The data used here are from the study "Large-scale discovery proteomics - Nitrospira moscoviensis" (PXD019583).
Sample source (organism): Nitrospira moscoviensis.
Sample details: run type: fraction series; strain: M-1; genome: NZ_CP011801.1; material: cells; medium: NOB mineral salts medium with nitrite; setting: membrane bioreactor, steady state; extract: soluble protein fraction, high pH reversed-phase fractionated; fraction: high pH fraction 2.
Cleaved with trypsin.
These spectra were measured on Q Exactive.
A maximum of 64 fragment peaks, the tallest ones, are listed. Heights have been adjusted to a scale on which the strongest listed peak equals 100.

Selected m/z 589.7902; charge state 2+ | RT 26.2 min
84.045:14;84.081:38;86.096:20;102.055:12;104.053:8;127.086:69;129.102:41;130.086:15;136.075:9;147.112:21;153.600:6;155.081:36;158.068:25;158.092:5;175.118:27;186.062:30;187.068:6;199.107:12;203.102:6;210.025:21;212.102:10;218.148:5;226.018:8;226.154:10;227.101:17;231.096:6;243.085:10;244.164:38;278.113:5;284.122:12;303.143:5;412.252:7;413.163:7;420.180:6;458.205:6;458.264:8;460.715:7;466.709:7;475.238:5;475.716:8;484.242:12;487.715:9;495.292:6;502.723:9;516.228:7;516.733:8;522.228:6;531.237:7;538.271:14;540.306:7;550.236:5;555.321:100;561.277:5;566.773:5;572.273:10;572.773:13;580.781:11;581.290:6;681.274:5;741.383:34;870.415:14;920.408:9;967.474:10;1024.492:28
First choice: GPGPEGEPPSVR
Confidence: 99%
Also possible: n/a
Modifications: none
Calculated monoisotopic mass: 1177.5728 Da
Error: -5.9 ppm
Backbone bonds with an ion: 8 of 11
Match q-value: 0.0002
Protein's organism: Nitrospira moscoviensis
What each peak is:
555.32 y5
127.09 a2
155.08 b2
741.38 y7
1024.49 y10
175.12 y1
227.10 PE internal
870.42 y8
84.05 immonium E-H2O
102.06 immonium E
284.12 GPE internal
484.24 y9++
199.11 PE-CO internal
580.78 parent-H2O++
967.47 y9
212.10 b3
458.26 y4
413.16 PEGE internal
420.18 b5-H2O
187.07 EG internal
475.24 y9-H2O++
561.28 y11++
158.09 y1-NH3